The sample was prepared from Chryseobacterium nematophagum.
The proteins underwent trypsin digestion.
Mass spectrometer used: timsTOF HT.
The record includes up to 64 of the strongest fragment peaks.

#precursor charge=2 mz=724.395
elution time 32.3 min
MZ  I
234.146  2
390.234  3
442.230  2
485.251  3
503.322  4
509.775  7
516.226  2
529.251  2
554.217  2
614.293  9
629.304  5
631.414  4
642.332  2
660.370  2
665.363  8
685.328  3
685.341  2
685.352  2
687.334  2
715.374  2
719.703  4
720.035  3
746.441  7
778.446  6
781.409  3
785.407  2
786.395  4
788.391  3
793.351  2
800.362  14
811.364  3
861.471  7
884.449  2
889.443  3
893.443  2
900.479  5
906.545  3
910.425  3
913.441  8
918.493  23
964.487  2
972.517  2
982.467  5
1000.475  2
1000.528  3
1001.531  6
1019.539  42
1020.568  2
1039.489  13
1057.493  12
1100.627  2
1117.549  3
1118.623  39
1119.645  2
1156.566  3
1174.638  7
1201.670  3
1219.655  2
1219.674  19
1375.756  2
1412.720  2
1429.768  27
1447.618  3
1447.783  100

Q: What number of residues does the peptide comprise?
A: Length: 13 residues.

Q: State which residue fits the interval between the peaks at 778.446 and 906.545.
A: Gap: 128.099 | Match: lysine (K) | Residue mass: 128.095

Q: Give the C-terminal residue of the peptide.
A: Lysine (K)

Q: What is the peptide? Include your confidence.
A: {"EVTPDKIGNYLAK": "99%"}

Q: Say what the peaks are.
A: 642.332 b12-H2O++ | 665.363 y6 | 778.446 y7 | 906.545 y8 | 1117.549 b10 | 1118.623 y10 | 1201.670 y11-H2O | 1219.674 y11 | 1447.783 parent

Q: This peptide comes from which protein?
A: TlpA family protein disulfide reductase (D1631_10530, A0A3M7TGV7), residues 50 to 62; it is shared, with other genes numbering 1.